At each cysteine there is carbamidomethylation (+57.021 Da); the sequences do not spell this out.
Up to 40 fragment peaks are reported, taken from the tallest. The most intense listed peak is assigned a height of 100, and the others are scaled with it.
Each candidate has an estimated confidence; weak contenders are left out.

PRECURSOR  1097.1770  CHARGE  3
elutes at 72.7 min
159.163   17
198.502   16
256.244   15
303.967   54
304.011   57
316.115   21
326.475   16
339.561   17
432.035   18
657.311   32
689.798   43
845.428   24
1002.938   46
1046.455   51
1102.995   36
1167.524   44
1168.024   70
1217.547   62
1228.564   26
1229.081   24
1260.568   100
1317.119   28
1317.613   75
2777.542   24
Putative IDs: {"VEGEEILSVEISPAEGAEAEM(ox)EEPQKTEDK": 0.60}
Observed mass: 3288.509 Da
Fragment matches: 845.428 (y7), 1002.938 (y18++), 1046.455 (y19++ +S), 1102.995 (y20++ +I), 1167.524 (y21++ +E), 1260.568 (y23++ +SV), 1317.119 (y24++ +L), 657.311 (b6), 1228.564 (y23-CH4SO++), 316.115 (int. EGE), 1168.024 (y21++ iso1), 1317.613 (y24++ iso1)

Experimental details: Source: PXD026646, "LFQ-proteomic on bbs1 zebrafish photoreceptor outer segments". Material from Danio rerio was analysed. Experimental condition: material: photoreceptor outer segments (retina); genotype: bbs1 knockout; time: adult, 5 months; extract: sucrose gradient enriched outer segments. Proteolysis: trypsin. Measured on Q Exactive HF (HCD).